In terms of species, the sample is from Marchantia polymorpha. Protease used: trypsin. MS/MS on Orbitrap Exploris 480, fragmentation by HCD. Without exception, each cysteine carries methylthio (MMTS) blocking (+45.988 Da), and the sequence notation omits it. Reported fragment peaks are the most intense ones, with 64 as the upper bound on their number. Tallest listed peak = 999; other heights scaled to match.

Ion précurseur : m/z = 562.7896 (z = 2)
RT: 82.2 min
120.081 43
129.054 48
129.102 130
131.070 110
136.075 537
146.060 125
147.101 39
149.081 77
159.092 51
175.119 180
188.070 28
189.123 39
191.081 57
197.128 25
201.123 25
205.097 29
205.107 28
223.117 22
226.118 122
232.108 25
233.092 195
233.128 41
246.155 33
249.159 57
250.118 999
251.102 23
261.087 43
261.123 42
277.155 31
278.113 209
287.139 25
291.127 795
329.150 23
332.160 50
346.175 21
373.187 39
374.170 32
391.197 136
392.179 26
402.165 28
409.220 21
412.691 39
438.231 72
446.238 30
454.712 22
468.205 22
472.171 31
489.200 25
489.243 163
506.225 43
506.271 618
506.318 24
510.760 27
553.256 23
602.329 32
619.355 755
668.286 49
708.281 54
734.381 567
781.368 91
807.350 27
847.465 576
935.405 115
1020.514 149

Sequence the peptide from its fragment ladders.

Precursor m/z 562.7896 at 2+ works out to 1123.565 Da neutral mass.

y series, C-terminal residue first, counted from water plus a proton (19.018):
y1 175.119: +156.101 = R
y2 246.155: +71.036 = A
y3 409.220: +163.065 = Y
y4 506.271: +97.051 = P
y5 619.355: +113.084 = L/I
y6 734.381: +115.026 = D
y7 847.465: +113.084 = L/I
What remains between the final y ion and the whole peptide (MH+)? 277.11 = tentatively C(+45.99) + K, or N + Y, order unknown

Reading from the N-terminal end, the b series starts at a proton (1.007):
b2 278.113: +277.106 = tentatively C(+45.99) + K, or N + Y, order unknown
b3 391.197: +113.084 = L/I
b4 506.225: +115.028 = D

Sequence with mass gaps: [gap 277.106]LDLPYAR. I and L are not distinguished.

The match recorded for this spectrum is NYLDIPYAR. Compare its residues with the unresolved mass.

- NY: calculated 277.106, observed 277.106
Its calculated mass is 1123.566 Da, and the precursor gives 1123.565.

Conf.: 0.99
Assigned peaks:
m/z 175.119: y1
m/z 246.155: y2
m/z 409.220: y3
m/z 506.271: y4
m/z 619.355: y5
m/z 734.381: y6
m/z 847.465: y7
m/z 278.113: b2
m/z 391.197: b3
m/z 506.225: b4
m/z 489.243: y4-NH3
m/z 602.329: y5-NH3
m/z 261.087: b2-NH3
m/z 373.187: b3-H2O
m/z 374.170: b3-NH3
m/z 489.200: b4-NH3
m/z 250.118: a2
m/z 233.128: int PY-CO
m/z 249.159: int YL-CO
m/z 261.123: int PY
m/z 277.155: int YL
m/z 332.160: int PYA
m/z 392.179: int YLD
m/z 136.075: imm Y